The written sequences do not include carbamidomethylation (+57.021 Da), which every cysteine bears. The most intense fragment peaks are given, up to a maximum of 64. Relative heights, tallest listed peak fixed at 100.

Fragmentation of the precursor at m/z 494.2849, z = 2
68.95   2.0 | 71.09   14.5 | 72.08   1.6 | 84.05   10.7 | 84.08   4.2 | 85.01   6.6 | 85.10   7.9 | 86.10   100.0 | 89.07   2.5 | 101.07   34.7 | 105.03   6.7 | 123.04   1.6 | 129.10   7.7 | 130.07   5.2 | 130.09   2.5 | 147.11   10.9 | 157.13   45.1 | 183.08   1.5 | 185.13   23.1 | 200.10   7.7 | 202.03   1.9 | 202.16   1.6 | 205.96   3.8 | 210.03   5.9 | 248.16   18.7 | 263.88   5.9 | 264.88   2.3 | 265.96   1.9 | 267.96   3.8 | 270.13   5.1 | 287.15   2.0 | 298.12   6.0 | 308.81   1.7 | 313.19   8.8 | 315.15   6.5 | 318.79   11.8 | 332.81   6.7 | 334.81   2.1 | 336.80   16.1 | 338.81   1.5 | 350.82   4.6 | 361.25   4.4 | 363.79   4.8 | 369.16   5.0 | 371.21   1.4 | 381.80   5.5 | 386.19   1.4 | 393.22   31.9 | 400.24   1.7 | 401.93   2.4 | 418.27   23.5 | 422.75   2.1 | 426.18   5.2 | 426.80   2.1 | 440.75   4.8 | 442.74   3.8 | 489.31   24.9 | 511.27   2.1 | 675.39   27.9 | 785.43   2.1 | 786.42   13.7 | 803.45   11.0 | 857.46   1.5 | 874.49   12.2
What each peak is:
147.11	y1 +K
248.16	y2 +T
361.25	y3 +L
418.27	y4 +G
489.31	y5 +A
675.39	y6 +W
803.45	y7 +Q
874.49	y8 +A
185.13	b2 +LA
313.19	b3 +Q
129.10	y1-H2O
130.09	y1-NH3
785.43	y7-H2O
786.42	y7-NH3
393.22	y7-H2O++
857.46	y8-NH3
157.13	a2
200.10	internal AQ
287.15	internal QW-CO
315.15	internal QW
386.19	internal AQW
84.05	immonium Q-NH3
84.08	immonium K-NH3
86.10	immonium L/I
101.07	immonium Q
Top candidate: LAQWAGLTK - 99%
Molecular formula: C46H74N12O12
Matched intensity: 72%
Bond coverage: 8 of 8
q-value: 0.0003
From protein: 40S ribosomal protein S12 (Tc00.1047053503395.50, Q4CSL1)
Protein's organism: Trypanosoma cruzi
Precursor neutral mass: 986.555 Da

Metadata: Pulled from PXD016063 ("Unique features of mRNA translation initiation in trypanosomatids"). Species in the dataset: Leishmania tarentolae and Trypanosoma cruzi strain CL Brener. Cleavage enzyme: trypsin. MS used: Q Exactive.